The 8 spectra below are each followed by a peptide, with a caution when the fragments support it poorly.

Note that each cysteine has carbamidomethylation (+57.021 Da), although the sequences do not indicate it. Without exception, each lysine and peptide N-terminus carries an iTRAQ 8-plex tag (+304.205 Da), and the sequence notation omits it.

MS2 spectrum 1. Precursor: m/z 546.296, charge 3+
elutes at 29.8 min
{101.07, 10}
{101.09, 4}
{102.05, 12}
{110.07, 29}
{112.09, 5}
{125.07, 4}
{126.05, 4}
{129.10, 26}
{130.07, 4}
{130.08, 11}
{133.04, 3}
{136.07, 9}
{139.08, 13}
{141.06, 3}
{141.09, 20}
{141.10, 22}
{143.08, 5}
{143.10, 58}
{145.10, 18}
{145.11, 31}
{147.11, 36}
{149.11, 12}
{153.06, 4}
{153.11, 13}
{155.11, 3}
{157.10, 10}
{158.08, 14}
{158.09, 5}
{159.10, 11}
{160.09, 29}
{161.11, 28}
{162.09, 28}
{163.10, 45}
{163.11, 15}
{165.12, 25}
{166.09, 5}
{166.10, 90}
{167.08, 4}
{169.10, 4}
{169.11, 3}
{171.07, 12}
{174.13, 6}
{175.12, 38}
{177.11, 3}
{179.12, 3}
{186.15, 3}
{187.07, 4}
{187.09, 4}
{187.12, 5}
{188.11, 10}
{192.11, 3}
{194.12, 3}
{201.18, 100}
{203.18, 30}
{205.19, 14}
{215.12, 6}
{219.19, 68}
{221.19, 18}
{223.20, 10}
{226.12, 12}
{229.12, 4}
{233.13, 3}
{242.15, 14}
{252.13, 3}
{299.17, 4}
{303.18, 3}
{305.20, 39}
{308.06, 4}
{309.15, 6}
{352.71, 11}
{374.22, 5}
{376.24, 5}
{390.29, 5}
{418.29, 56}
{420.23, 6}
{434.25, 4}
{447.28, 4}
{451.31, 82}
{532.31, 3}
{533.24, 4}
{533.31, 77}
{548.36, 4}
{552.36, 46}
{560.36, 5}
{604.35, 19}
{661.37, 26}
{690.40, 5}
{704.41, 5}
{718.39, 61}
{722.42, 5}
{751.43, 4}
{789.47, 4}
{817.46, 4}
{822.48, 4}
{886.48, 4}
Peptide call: IDAGGVS[Phospho]TTK
Confidence in the match: 0.90
Could also be: IDAGGVST[Phospho]TK, 0.10
Same sequence; the site is what is uncertain.
Bond coverage: 8 of 9
From protein: GH17939p (Dmel\CG4983, Q9VKF8)
Residues whose order the peaks leave open: S7-T8
What each peak is for the leading candidate:
390.29: a1
418.29: b1
451.31: y1
533.31: b2
552.36: y2
604.35: b3
661.37: b4
690.40: a5
718.39: b5
722.42: y4-H3PO4
789.47: a6
817.46: b6
886.48: b7-H3PO4

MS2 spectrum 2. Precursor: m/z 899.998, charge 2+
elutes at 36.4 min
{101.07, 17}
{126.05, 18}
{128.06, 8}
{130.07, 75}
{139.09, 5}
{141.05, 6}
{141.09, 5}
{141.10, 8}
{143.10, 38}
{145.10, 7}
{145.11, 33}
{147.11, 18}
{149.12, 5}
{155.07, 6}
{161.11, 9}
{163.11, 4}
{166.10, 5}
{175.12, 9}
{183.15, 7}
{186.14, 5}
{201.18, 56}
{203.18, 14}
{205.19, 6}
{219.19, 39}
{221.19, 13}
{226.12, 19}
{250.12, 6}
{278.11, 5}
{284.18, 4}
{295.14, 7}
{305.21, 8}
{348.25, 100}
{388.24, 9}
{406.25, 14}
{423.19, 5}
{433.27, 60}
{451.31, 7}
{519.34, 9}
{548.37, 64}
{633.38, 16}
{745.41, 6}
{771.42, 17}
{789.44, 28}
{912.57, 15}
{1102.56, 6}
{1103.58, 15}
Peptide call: TLNSS[Phospho]PPAVPK
Confidence in the match: 0.70
Could also be: TLNS[Phospho]SPPAVPK, 0.30
Same sequence; the site is what is uncertain.
From protein: Rhea, isoform B (rhea, Q9VSL8)
What each peak is for the leading candidate:
305.21: cleaved tag
406.25: b1
451.31: y1
519.34: b2
548.37: y2
633.38: b3
789.44: b5-H3PO4
912.57: y6

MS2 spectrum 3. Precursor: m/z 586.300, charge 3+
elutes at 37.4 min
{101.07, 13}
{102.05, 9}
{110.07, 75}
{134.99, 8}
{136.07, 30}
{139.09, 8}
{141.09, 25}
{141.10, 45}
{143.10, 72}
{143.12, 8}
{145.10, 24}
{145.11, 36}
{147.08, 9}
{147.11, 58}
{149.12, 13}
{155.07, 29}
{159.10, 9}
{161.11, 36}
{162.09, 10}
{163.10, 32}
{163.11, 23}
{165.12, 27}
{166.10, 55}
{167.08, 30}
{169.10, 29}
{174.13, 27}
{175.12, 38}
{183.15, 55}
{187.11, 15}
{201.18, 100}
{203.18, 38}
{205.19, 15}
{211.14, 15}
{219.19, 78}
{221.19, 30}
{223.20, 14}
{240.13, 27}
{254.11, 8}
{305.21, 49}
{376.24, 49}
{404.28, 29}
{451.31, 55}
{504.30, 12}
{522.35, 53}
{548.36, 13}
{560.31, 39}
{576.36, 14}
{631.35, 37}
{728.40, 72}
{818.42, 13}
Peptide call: AQS[Phospho]TSGIPAALNSR
Confidence in the match: 0.55
Could also be: AQSTS[Phospho]GIPAALNSR, 0.20; AQST[Phospho]SGIPAALNSR, 0.20
Same sequence; the site is what is uncertain.
From protein: PIH1 domain-containing protein 1 (Pih1D1, Q9VK57)
What each peak is for the leading candidate:
101.07: immonium Q
175.12: y1
305.21: cleaved tag
376.24: b1
504.30: b2
560.31: y5
631.35: y6
728.40: y7
818.42: b6-H3PO4

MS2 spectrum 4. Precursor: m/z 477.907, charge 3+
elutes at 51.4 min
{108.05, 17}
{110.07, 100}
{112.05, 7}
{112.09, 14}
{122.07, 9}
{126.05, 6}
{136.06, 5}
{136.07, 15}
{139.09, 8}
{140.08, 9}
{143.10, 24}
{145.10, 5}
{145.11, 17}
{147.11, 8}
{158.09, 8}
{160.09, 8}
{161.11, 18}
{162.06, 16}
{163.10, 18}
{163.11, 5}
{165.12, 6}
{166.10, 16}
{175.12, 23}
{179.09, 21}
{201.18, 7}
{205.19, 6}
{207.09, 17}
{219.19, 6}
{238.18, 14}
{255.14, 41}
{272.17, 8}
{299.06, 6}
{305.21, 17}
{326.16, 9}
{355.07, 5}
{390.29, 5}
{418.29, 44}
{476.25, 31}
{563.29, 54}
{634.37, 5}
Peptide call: IFS[Phospho]HSGFPR
Confidence in the match: 0.99
Could also be: none
Bond coverage: 5 of 8
Residues whose order the peaks leave open: F2-H4, G6-F7
What each peak is:
110.07: immonium H
112.09: immonium R-NH3
158.09: y1-NH3
175.12: y1
255.14: y2-NH3
272.17: y2
305.21: cleaved tag
390.29: a1
418.29: b1
476.25: y4
563.29: y5
634.37: b3-H3PO4

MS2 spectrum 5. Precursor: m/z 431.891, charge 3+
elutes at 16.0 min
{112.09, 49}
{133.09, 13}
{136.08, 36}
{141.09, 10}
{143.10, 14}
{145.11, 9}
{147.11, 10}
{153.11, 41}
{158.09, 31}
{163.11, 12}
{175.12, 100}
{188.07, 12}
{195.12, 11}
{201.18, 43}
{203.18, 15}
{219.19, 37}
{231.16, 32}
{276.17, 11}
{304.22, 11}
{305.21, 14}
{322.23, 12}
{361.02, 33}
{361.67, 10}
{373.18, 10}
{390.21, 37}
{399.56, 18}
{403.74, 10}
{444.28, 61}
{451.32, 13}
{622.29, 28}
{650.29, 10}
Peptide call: RLS[Phospho]YNTR
Confidence in the match: 0.85
Could also be: RLSY[Phospho]NTR, 0.10
Same sequence; the site is what is uncertain.
Bond coverage: 4 of 6
Residues whose order the peaks leave open: L2-Y4
What each peak is for the leading candidate:
112.09: immonium R-NH3
136.08: immonium Y
158.09: y1-NH3
175.12: y1
231.16: b1^2
276.17: y2
373.18: y3-NH3
390.21: y3
403.74: b4-H3PO4^2
622.29: y5-H3PO4

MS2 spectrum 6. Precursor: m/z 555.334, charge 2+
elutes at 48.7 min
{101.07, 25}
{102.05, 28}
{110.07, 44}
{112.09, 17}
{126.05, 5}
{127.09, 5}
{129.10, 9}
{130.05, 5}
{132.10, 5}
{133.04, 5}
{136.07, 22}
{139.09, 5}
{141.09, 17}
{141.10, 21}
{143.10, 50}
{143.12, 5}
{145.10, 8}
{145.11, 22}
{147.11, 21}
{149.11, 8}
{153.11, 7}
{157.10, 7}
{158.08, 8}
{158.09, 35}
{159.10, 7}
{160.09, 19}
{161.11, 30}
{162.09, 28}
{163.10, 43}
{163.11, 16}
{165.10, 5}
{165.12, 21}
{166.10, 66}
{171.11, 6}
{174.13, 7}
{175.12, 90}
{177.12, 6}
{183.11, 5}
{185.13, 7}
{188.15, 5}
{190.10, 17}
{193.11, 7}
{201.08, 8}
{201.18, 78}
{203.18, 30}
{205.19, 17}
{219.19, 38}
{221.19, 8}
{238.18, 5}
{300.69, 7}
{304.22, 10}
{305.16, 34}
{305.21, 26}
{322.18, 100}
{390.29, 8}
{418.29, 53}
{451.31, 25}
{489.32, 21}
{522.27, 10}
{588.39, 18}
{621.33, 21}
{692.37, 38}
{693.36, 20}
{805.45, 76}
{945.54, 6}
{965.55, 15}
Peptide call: LAVAEFR
Confidence in the match: 0.95
Could also be: none
Bond coverage: 5 of 6
From protein: Hsc70Cb, isoform G (Hsp110, M9MSL3)
Residues whose order the peaks leave open: A4-E5
What each peak is:
102.05: immonium E
112.09: immonium R-NH3
158.09: y1-NH3
175.12: y1
305.16: y2-NH3
322.18: y2
390.29: a1
418.29: b1
489.32: b2
522.27: y4
588.39: b3
621.33: y5
692.37: y6

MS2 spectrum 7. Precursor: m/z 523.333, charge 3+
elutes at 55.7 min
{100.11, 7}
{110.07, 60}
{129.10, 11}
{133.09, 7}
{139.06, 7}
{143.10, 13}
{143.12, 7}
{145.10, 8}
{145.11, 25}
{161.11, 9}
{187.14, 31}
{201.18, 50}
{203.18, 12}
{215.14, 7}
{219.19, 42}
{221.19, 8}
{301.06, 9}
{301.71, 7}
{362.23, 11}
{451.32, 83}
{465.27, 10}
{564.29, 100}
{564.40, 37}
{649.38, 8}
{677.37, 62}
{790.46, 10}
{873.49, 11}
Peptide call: GSDLITIIK
Confidence in the match: 0.99
Could also be: none
Bond coverage: 6 of 8
From protein: Ejaculatory bulb-specific protein 1 (Ebp, Q9U6L5)
Residues whose order the peaks leave open: S2-D3, T6-I7
What each peak is:
187.14: IT-CO internal
215.14: IT internal
362.23: b1
451.32: y1
564.29: b3
564.40: y2
649.38: a4
677.37: b4
790.46: b5
873.49: b6-H2O

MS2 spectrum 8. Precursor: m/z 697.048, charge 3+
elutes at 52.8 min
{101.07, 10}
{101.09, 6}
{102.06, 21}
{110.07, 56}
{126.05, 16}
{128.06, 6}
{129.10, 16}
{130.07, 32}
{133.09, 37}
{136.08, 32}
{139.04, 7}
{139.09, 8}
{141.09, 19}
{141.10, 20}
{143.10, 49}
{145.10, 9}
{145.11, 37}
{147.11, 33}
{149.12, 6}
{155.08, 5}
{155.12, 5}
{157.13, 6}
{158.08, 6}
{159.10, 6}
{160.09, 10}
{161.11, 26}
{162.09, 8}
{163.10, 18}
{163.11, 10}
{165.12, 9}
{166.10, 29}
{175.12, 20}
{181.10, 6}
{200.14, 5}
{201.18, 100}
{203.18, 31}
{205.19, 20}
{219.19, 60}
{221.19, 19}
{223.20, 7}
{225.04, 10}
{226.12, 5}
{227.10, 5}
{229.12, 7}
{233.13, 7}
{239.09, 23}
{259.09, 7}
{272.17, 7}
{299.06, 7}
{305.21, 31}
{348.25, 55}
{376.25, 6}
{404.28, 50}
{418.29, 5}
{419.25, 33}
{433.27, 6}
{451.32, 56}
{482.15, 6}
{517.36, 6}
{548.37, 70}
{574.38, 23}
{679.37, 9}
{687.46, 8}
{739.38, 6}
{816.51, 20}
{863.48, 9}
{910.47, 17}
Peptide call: VIGIETS[Phospho]TENLPK
Confidence in the match: 0.40
Could also be: VIGIET[Phospho]STENLPK, 0.35; VIGIETST[Phospho]ENLPK, 0.25
Same sequence; the site is what is uncertain.
From protein: Muscle-specific protein 300 kDa, isoform G (Msp300, M9MRJ4)
What each peak is for the leading candidate:
102.06: immonium E
305.21: cleaved tag
404.28: b1
451.32: y1
517.36: b2
548.37: y2
574.38: b3
687.46: b4
816.51: b5

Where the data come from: The biological source of the sample is Drosophila melanogaster. Experimental condition: material: male reproductive system (testis, accessory gland, ejaculatory duct, ejaculatory bulb); extract: TiO2 phosphopeptide enrichment; mixed conditions: Wolbachia wMel-infected and uninfected males, 3 replicates each. Digestion protease: trypsin. Instrument = Q Exactive HF; fragmentation = HCD.